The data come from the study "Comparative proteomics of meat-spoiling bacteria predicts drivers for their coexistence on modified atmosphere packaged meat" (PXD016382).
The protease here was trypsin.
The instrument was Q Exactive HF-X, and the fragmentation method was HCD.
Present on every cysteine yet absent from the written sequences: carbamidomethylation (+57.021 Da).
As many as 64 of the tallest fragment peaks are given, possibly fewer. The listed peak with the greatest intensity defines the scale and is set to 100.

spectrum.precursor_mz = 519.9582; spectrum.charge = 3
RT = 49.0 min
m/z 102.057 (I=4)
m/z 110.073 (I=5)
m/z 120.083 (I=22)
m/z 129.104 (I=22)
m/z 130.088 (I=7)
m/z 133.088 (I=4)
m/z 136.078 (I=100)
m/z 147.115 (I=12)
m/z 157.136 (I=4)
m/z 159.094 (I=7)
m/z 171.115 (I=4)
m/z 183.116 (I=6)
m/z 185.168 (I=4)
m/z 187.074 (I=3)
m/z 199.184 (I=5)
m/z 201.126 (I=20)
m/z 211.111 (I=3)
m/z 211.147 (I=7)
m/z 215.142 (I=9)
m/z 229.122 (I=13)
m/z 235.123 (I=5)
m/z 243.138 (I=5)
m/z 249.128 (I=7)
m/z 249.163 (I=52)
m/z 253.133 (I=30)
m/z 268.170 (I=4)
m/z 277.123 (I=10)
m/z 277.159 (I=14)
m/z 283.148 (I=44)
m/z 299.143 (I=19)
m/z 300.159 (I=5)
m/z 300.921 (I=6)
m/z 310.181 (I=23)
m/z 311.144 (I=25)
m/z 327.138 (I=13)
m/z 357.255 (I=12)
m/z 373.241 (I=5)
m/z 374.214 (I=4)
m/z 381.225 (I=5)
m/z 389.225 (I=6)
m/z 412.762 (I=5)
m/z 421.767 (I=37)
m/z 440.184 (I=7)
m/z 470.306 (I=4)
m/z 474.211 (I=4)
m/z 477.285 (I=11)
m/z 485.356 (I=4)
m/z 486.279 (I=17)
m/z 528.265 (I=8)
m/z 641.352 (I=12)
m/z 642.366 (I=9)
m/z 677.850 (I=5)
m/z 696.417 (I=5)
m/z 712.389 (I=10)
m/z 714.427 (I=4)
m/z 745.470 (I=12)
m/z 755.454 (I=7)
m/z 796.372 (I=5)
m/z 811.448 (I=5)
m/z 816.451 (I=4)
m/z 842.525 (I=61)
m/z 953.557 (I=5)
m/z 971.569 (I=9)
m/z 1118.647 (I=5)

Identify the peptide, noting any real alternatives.
IYYFEPPYKPLK
Confidence: confident, 99%

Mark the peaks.
imm E	102.057
imm F	120.083
y(1)-H2O	129.104
y(1)-NH3	130.088
imm Y	136.078
y(1)	147.115
internal PL	211.147
internal FE-CO	249.128
a(2)	249.163
internal FE	277.123
b(2)	277.159
internal YF-CO	283.148
internal YY-CO	299.143
internal YF	311.144
internal YY	327.138
y(3)	357.255
y(6)++	373.241
internal PYK	389.225
y(7)++	421.767
internal YYF	474.211
y(8)-H2O++	477.285
y(4)	485.356
internal PPYK	486.279
y(10)++	641.352
internal PPYKPL	696.417
y(6)	745.470
y(7)	842.525
y(8)-H2O	953.557
y(8)	971.569
y(9)	1118.647

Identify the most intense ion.
m/z 136.078: imm Y, the immonium ion of tyrosine.

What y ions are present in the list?
y1, y3, y4, y6, y7, y8, y9 and y10.

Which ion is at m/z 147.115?
m/z 147.115 is assigned as y(1), that is, the last residue (K), charge 1+.

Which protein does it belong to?
Stage 0 sporulation protein (CNY62_06090, A0A1D2JYR3, Brochothrix thermosphacta), residues 15 to 26; number of other genes with the same peptide: 1.